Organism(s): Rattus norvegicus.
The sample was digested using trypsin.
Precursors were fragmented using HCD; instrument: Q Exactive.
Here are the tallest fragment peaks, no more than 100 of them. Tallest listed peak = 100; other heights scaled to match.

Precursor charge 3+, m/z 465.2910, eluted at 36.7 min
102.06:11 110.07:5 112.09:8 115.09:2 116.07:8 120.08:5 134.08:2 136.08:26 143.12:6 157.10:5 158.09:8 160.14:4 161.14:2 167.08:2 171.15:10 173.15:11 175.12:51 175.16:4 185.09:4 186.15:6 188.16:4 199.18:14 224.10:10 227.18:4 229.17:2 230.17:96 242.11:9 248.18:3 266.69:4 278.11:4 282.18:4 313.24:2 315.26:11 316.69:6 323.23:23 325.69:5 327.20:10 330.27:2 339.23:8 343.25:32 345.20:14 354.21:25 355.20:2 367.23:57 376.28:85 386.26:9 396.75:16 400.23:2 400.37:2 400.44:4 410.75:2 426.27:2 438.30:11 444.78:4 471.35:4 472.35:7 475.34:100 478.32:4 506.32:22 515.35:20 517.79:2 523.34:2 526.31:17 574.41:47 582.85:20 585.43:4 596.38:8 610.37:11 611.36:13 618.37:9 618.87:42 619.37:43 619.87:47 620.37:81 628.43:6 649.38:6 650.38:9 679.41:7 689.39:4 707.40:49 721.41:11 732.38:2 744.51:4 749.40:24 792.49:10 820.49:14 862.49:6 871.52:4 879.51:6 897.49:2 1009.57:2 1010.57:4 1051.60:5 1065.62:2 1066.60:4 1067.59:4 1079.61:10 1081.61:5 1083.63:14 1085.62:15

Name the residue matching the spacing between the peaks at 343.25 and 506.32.
The observed gap, 163.07, agrees with the residue mass of tyrosine (Y), 163.06.

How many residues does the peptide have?
The peptide is 7 residues long.

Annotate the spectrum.
- 175.12: y1
- 266.69: y2 2+
- 323.23: y3 2+
- 444.78: y5 2+
- 1051.60: y6
- 526.31: y6 2+
- 343.25: b1
- 506.32: b2
- 749.40: b4
- 862.49: b5
- 610.37: b6 2+
- 158.09: y1-NH3
- 515.35: y2-NH3
- 628.43: y3-NH3
- 871.52: y5-NH3
- 517.79: y6-NH3 2+
- 732.38: b4-NH3
- 315.26: a1
- 478.32: a2
- 721.41: a4
- 102.06: imm(E)
- 112.09: imm(R-NH3)
- 136.08: imm(Y)
- 230.17: tag ion

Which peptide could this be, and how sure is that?
(+229.16)-LYNELK(+229.16)R (99%)